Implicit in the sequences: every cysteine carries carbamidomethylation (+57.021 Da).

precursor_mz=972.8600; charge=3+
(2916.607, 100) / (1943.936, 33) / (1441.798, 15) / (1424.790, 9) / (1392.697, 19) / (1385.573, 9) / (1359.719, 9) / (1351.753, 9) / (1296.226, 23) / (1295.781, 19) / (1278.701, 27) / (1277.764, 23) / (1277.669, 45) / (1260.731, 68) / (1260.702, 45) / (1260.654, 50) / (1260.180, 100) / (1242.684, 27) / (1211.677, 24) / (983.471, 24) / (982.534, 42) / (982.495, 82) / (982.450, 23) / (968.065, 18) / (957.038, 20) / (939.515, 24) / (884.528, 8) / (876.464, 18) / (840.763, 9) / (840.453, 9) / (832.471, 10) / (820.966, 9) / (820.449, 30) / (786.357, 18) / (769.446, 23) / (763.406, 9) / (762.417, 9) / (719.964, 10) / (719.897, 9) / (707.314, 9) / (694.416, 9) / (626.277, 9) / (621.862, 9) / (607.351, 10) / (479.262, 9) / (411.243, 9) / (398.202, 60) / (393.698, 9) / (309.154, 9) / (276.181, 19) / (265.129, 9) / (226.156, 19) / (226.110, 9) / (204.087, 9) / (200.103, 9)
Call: TPQAPPVANQPKPVVDPVVPVPSNPDTR (highly likely, 90%)
Elemental formula: C130H210N36O40 | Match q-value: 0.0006 | Order not fixed by the main ion series: T1-P2, Q3-A4, P6-A8, P11-V15, P17-V19, P20-V21, P22-R28
Fragment matches: 309.154 b3-H2O, 393.698 y7²⁺, 398.202 b4, 479.262 PPVAN internal, 607.351 PVVDPV internal, 762.417 b8, 820.449 b16²⁺, 876.464 b9, 957.038 y18²⁺, 982.495 y9, 1211.677 y23²⁺, 1260.180 y24²⁺, 1260.654 y12-NH3, 1277.669 y12, 1359.719 y26²⁺, 1392.697 y13

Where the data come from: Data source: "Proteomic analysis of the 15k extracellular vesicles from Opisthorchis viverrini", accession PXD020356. The sample was obtained from Opisthorchis viverrini. Recorded for this sample: material: extracellular vesicles pelleting at 15,000 g (microvesicles); extract: EV cargo (luminal) proteins. Proteins were proteolysed with trypsin. Run on TripleTOF 6600.